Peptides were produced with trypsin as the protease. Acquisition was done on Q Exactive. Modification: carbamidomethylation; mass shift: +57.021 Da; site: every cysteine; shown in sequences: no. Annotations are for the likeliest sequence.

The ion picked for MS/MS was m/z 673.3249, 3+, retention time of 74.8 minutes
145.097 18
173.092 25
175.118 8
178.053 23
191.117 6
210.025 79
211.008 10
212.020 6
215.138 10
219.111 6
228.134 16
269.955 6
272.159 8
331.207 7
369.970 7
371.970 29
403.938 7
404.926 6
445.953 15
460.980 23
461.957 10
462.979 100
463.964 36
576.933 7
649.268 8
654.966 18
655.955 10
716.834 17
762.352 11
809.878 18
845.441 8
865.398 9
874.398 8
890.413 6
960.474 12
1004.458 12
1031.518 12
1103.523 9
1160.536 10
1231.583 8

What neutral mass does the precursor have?
Neutral mass: 2016.953 Da; formula: (m/z − 1.00728) × 3.

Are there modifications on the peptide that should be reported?
No modifications to list.

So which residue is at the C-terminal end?
Arginine (R).

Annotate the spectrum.
  175.12 y1
  331.21 y3
  845.44 y7
  960.47 y8
  1031.52 y9
  1160.54 y10
  1231.58 y11
  716.83 y13²⁺
  809.88 y14²⁺
  173.09 b2
  272.16 b3
  865.40 y15-NH3²⁺
  145.10 a2

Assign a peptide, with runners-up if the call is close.
TAVQWSNAEADEQEKGVR
Confidence in the match: 99%

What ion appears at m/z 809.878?
m/z 809.878 represents y14²⁺, namely the last 14 residues (WSNAEADEQEKGVR), charge 2+.

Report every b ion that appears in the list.
b2 and b3.

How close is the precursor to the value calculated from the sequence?
Compared with the calculated m/z (673.3240), the error amounts to +1.4 ppm.

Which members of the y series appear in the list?
y1, y3, y7, y8, y9, y10, y11, y13 and y14.